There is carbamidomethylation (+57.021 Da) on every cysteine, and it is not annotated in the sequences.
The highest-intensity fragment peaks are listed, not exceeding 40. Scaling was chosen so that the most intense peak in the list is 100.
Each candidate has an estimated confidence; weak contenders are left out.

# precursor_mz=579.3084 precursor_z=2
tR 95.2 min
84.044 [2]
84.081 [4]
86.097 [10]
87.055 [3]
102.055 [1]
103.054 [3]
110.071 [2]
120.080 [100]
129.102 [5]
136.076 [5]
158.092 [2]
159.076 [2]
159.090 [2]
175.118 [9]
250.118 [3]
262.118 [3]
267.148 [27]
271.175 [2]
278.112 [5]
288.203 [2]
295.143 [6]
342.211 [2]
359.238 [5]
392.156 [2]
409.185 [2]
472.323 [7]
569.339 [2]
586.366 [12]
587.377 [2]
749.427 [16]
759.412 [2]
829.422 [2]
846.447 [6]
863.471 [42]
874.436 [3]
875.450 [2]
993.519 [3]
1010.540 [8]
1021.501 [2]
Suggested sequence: FFNYNLALR - 0.99
Modifications: none | Calculated monoisotopic mass: 1156.6029 Da | Error: -0.6 ppm | Cleavages seen: 8 of 8 | Taxon: Mytilus edulis | Neutral mass: 1156.602 Da | Order not fixed by the main ion series: none
Peak assignments: 86.10 imm(L/I), 87.06 imm(N), 120.08 imm(F), 136.08 imm(Y), 158.09 y1-NH3, 175.12 y1, 250.12 int(NY-CO), 262.12 int(FN), 267.15 a2, 271.18 y2-NH3, 278.11 int(NY), 288.20 y2, 295.14 b2, 342.21 y3-NH3, 359.24 y3, 392.16 b3-NH3, 409.19 b3, 472.32 y4, 569.34 y5-NH3, 586.37 y5, 749.43 y6, 846.45 y7-NH3, 863.47 y7, 993.52 y8-NH3, 1010.54 y8

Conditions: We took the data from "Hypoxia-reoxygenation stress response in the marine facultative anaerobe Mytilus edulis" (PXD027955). Biological source: Mytilus edulis. Sample details: material: digestive gland mitochondria; extract: phosphoprotein enrichment; treatment: normoxic control. Digestion of the proteins employed trypsin. Instrument of acquisition: Q Exactive.